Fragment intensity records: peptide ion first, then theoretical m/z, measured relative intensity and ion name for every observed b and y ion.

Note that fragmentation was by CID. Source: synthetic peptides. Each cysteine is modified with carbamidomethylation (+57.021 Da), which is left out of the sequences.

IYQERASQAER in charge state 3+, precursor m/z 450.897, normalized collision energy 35
277.155 , 9 (b2);
375.199 , 2 (y3);
405.213 , 2 (b3);
409.217 , 2 (y7(2+));
424.717 , 2 (b7(2+));
473.739 , 13 (y8(2+));
503.257 , 2 (y4);
537.768 , 100 (y9(2+));
590.289 , 1 (y5);
619.300 , 34 (y10(2+))

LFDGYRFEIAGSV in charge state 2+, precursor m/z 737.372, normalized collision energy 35
261.160 , 2 (b2);
262.140 , 5 (y3);
333.177 , 6 (y4);
376.187 , 1 (b3);
446.261 , 7 (y5);
521.272 , 1 (y9(2+));
571.287 , 4 (b9(2+));
575.304 , 2 (y6);
596.271 , 5 (b5);
606.806 , 11 (b10(2+));
635.317 , 78 (b11(2+));
678.833 , 100 (b12(2+));
680.830 , 4 (y12(2+));
722.372 , 8 (y7);
752.373 , 9 (b6);
878.473 , 7 (y8);
899.441 , 4 (b7);
1028.484 , 23 (b8);
1041.536 , 2 (y9);
1098.558 , 4 (y10);
1141.568 , 41 (b9);
1212.605 , 33 (b10);
1213.585 , 31 (y11);
1269.626 , 11 (b11);
1356.658 , 1 (b12)

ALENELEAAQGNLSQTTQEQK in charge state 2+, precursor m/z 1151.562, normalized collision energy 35
404.214 , 6 (y3);
428.214 , 2 (b4);
532.273 , 9 (y4);
557.257 , 7 (b5);
617.307 , 1 (y11(2+));
633.320 , 19 (y5);
670.341 , 8 (b6);
681.336 , 2 (y12(2+));
716.855 , 3 (y13(2+));
734.368 , 41 (y6);
799.383 , 13 (b7);
816.895 , 3 (y15(2+));
862.427 , 18 (y7);
870.420 , 20 (b8);
873.437 , 2 (y16(2+));
937.958 , 20 (y17(2+));
941.457 , 37 (b9);
949.458 , 78 (y8);
994.980 , 5 (y18(2+));
1059.501 , 6 (y19(2+));
1062.543 , 25 (y9);
1069.516 , 34 (b10);
1116.043 , 2 (y20(2+));
1126.537 , 16 (b11);
1176.585 , 18 (y10);
1233.607 , 100 (y11);
1240.580 , 8 (b12);
1353.664 , 41 (b13);
1361.666 , 56 (y12);
1432.703 , 52 (y13);
1440.697 , 10 (b14);
1503.740 , 48 (y14);
1568.755 , 13 (b15);
1632.782 , 21 (y15);
1669.803 , 8 (b16);
1745.866 , 8 (y16);
1770.850 , 4 (b17);
1874.909 , 1 (y17);
1898.909 , 5 (b18)